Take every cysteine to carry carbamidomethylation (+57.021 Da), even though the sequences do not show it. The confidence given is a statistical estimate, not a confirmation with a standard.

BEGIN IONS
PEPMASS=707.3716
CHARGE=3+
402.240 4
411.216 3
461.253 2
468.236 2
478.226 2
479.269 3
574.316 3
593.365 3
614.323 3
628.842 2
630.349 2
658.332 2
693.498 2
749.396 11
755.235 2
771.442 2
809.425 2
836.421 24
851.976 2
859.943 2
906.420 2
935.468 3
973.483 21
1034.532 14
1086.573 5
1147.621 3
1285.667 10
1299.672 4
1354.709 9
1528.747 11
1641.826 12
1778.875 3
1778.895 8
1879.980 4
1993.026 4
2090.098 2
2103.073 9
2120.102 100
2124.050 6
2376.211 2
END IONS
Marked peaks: 402.240 = y4, 749.396 = y7 +AFE, 836.421 = y8 +S, 973.483 = y9 +H, 1086.573 = y10 +L, 1299.672 = y12 +NV, 1528.747 = y14 +ND, 1641.826 = y15 +I, 1778.895 = y16 +H, 479.269 = b4, 411.216 = b7++ +IND, 935.468 = b8 +N, 468.236 = b8++, 1034.532 = b9 +V, 1147.621 = b10 +L, 574.316 = b10++, 859.943 = b15++, 461.253 = b4-H2O, 1354.709 = b12-NH3, 2120.102 = precursor
Leading candidate: KNVHINDNVLHSAFEVGAR 99%
Error: +0.3 ppm; Explained intensity: 79%; Bonds covered: 10 of 18; Observed mass: 2119.093 Da

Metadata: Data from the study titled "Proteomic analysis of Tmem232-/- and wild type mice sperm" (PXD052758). Species: Mus musculus. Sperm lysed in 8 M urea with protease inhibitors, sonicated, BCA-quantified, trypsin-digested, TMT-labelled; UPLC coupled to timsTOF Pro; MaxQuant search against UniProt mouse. The sample: material: sperm from caudal epididymis; time: 8 weeks old; multiplexed genotypes: Tmem232 knockout and wild type. The protease used was trypsin. For these measurements the instrument was timsTOF Pro. Processing: isotope clusters collapsed and converted to charge 1; other peaks left as measured.